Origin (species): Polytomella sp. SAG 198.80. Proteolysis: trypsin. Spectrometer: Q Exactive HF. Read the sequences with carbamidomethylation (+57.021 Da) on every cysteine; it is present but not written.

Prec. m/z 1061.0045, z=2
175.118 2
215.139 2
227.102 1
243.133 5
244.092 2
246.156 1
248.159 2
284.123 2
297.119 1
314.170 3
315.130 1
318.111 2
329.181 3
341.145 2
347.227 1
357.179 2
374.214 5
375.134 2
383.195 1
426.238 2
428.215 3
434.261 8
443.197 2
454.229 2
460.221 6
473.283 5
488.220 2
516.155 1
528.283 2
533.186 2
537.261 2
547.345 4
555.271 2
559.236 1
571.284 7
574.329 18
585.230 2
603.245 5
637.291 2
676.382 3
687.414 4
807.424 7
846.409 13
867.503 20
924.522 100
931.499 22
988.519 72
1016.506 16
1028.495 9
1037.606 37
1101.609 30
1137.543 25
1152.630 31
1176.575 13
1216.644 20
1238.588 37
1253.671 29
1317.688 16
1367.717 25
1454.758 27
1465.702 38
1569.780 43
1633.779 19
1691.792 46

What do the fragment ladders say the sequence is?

Since the precursor at m/z 1061.0045 has charge 2+, its neutral mass is 2119.994 Da.

Start at 19.018 (water plus a proton) and follow the y series from the C-terminus:
y1 175.118: +156.100 = R
y2 246.156: +71.038 = A
y3 374.214: +128.058 = Q
y4 473.283: +99.069 = V
y5 574.329: +101.046 = T
y6 687.414: +113.085 = L/I
y8 931.499: +244.085 = a gap that could be D + E, or M(+15.99) + P
y9 988.519: +57.020 = G
y10 1101.609: +113.090 = L/I
y11 1216.644: +115.035 = D
y12 1317.688: +101.044 = T
y(n) 1633.779: +316.091 = a stretch of undetermined residues
From: last y ion; to: whole peptide (MH+); difference: 487.22 = a stretch of undetermined residues

The b ladder begins at 1.007 (a proton) and is read from the N-terminus:
b(n) 318.111: +317.104 = a gap that could be M + W
b(n) 375.134: +57.023 = G
b(n) 488.220: +113.086 = L/I
b(n) 603.245: +115.025 = D

Between the cleavages of b 603.245 and y 1317.688, by the precursor mass: 201.08 = a gap that could be N + S

From these steps alone: <317.104>GLD<201.08>TDLG<244.085>LTVQAR. Any L could be I.

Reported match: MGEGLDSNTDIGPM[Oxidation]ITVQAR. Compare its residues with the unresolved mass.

MGE weighs 317.105, for the gap of 317.104.
SN weighs 201.075, for the gap of 201.08.
PM[Oxidation] weighs 244.088, for the gap of 244.085.
Peptide mass: 2119.988 Da (calculated).

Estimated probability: 99%
Assignments: {"y(9)-CH4SO": 924.522, "y(9)": 988.519, "y(15)-CH4SO": 1569.780, "y(10)-CH4SO": 1037.606, "y(11)-CH4SO": 1152.630, "y(10)": 1101.609, "y(14)-CH4SO": 1454.758, "y(8)": 931.499, "y(8)-CH4SO": 867.503, "y(11)": 1216.644, "y(15)": 1633.779, "y(5)": 574.329, "y(12)": 1317.688, "a(5)": 460.221, "y(4)": 473.283, "y(3)": 374.214, "b(6)": 603.245, "y(6)": 687.414, "internal TVQ": 329.181, "internal GEG": 244.092, "b(5)": 488.220, "y(1)": 175.118, "b(4)": 375.134, "internal GEGL": 357.179, "b(6)-H2O": 585.230, "b(3)": 318.111, "y(2)": 246.156, "internal DIGP": 383.195}